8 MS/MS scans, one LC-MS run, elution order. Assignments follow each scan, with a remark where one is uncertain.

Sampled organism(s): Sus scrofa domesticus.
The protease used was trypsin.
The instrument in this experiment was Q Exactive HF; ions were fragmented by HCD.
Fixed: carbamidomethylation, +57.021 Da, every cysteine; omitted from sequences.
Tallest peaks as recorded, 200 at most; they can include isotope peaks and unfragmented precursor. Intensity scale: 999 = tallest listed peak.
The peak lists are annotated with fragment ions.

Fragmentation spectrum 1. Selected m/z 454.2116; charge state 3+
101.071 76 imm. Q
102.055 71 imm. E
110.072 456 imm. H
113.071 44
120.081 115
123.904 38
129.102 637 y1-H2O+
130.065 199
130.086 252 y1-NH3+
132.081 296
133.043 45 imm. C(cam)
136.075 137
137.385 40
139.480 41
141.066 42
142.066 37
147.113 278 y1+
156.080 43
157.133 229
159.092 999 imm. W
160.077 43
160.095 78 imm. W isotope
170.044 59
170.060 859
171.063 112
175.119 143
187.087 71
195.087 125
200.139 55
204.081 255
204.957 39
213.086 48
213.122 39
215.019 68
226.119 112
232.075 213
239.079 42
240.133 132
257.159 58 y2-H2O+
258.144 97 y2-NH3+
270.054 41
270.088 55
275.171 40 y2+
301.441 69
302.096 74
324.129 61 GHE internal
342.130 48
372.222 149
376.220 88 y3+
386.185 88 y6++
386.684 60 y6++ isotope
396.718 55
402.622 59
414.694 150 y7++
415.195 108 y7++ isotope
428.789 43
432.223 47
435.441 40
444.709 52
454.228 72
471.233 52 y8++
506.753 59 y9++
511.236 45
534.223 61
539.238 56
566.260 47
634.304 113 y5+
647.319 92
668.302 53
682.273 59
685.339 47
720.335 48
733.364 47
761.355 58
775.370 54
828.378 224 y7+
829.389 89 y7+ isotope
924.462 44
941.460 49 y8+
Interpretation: WCAIGHEETQK via the M+2 peak (0.99)
Intensity explained: 45%; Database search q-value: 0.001

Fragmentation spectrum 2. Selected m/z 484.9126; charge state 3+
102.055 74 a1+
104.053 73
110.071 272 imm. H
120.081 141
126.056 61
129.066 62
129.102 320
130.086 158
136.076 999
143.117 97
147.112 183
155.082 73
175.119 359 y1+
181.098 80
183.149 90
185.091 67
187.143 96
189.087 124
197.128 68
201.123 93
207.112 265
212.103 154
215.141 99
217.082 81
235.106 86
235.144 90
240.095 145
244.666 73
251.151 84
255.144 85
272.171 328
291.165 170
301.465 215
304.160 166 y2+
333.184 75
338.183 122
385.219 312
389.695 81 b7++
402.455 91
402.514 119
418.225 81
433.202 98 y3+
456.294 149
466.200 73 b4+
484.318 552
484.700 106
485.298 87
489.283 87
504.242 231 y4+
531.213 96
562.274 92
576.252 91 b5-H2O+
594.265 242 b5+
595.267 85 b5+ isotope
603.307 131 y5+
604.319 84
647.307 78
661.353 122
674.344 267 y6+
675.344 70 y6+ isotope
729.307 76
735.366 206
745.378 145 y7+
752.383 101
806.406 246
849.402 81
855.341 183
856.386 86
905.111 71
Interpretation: EHAQQLAAVAEER via the M+1 peak (0.99)
Intensity explained: 23%; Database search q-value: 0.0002; Source protein: Nuclear mitotic apparatus protein 1 (NUMA1, A0A0B8RSH5)

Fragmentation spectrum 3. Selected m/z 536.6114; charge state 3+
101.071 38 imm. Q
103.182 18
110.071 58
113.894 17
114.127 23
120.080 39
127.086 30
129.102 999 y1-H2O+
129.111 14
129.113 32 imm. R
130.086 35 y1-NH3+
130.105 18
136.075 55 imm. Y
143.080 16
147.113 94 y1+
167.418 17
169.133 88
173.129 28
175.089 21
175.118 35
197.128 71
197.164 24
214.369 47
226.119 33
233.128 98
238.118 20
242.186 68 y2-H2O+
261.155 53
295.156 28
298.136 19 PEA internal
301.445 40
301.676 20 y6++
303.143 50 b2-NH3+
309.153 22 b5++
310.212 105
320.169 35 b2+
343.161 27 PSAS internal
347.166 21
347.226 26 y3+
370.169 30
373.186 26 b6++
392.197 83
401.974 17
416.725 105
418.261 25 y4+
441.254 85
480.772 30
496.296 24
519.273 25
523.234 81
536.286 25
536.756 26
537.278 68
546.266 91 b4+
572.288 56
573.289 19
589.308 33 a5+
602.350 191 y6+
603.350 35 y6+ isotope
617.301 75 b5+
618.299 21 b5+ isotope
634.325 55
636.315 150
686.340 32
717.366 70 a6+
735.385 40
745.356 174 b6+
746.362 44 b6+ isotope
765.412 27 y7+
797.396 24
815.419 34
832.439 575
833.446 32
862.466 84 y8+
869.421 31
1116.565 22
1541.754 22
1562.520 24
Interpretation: YRPEAQPYPSASLK via the M+1 peak (0.99)
Intensity explained: 47%; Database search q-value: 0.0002

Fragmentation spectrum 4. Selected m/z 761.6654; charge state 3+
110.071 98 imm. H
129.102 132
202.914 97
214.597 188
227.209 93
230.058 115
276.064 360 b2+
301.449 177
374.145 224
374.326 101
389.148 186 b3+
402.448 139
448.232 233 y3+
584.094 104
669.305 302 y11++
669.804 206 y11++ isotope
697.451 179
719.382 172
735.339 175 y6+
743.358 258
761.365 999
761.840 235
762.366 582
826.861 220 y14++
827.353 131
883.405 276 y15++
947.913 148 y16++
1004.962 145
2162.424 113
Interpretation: CDLELEAN[Deamidated]GRDHHTADLCR (0.90)
Intensity explained: 35%; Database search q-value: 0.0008; Source protein: Protein-glutamine gamma-glutamyltransferase 2 (TGM2, A0A0B8RZZ6)

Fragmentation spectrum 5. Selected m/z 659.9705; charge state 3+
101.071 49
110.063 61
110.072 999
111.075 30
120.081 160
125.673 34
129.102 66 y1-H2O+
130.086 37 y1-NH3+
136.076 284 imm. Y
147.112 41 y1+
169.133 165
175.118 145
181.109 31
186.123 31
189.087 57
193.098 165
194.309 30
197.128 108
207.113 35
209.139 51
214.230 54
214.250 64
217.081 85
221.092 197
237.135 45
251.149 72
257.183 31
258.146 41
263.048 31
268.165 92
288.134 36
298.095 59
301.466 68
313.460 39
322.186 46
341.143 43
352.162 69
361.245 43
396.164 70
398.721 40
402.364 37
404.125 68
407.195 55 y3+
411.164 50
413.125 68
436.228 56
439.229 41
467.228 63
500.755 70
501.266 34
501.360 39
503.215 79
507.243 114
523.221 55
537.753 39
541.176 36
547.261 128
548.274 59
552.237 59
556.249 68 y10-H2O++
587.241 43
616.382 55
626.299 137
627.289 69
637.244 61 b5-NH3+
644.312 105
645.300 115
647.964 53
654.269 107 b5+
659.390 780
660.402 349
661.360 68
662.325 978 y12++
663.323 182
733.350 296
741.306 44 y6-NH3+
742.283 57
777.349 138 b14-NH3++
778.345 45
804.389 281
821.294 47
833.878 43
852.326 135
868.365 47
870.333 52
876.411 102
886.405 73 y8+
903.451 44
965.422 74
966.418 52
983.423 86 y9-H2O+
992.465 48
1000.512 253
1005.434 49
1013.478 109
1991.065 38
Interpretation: KACYMPPKDAGYSTEMK via the M+1 peak (0.40); alternatively anything else (0.60)

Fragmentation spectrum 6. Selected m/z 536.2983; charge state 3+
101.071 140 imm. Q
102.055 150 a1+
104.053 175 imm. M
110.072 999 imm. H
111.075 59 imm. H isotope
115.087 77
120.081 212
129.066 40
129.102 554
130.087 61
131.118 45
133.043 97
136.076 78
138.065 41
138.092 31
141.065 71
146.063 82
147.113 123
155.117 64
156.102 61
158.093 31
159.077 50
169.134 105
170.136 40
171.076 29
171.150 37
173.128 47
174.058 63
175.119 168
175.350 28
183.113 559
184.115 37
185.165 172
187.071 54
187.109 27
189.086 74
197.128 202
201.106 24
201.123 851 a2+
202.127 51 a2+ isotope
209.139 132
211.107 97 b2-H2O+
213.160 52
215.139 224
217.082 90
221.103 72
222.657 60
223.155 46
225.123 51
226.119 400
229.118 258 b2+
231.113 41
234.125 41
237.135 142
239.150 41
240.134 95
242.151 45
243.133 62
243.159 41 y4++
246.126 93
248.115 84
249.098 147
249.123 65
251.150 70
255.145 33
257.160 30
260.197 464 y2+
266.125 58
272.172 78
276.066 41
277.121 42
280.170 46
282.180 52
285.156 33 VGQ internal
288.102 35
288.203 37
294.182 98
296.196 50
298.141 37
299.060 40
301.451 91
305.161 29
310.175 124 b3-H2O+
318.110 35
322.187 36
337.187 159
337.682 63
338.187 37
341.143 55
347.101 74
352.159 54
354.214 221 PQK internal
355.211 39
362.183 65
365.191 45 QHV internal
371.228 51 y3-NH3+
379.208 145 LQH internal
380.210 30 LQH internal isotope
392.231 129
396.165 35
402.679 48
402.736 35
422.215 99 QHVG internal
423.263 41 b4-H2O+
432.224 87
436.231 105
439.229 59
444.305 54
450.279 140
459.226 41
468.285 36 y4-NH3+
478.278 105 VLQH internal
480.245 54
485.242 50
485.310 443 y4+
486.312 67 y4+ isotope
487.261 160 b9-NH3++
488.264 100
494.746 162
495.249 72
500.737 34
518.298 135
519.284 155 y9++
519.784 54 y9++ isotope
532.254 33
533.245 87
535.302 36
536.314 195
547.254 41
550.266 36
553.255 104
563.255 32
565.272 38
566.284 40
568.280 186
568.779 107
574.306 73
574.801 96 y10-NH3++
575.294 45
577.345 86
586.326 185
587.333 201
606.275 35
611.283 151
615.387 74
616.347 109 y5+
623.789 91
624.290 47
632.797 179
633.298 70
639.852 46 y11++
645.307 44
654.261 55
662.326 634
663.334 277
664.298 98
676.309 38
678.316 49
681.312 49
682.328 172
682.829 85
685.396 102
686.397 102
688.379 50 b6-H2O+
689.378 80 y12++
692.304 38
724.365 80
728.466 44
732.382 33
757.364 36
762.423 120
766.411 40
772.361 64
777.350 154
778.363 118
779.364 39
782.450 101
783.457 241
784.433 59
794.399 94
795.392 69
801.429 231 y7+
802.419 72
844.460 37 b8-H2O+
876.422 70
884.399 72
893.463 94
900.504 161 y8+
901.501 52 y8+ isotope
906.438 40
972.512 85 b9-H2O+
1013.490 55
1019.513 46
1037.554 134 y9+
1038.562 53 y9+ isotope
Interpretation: EVVLQHVGQMPQKL via the M+1 peak (0.99)
Intensity explained: 31%; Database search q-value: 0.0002

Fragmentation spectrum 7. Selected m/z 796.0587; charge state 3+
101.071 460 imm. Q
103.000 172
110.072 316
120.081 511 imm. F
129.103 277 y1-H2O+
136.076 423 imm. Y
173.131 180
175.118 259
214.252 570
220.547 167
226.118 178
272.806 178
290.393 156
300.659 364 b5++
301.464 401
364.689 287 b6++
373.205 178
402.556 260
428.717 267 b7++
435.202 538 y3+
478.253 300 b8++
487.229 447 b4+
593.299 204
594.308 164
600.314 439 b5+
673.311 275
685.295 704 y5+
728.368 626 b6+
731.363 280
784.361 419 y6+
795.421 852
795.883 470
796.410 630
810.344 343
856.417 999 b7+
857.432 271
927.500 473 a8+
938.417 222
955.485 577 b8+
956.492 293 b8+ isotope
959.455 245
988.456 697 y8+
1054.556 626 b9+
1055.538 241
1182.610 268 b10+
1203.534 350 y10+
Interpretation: RSDQLQQVVQSQGFVSYCQK via the M+1 peak (0.99)
Intensity explained: 59%; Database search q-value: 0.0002

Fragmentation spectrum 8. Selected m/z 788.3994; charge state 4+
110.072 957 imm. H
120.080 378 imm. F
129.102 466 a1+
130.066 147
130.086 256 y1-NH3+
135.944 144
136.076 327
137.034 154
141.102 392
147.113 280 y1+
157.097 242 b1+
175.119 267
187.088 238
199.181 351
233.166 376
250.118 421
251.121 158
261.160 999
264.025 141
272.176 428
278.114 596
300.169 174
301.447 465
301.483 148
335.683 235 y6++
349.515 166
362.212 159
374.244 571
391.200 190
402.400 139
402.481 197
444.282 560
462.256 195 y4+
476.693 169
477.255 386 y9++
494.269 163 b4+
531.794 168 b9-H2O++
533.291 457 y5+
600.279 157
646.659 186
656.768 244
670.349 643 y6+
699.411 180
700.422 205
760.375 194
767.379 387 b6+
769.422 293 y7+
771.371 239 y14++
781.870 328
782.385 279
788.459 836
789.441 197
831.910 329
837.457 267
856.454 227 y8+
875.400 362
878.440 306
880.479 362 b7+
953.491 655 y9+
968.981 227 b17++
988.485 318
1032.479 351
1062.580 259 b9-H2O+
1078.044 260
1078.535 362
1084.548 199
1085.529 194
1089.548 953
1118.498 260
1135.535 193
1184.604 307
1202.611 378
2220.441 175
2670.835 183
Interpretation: [Carbamyl]-LLSHCLLVTLAAHHPDDFNPSVHASLDK (0.40); alternatively anything else (0.60)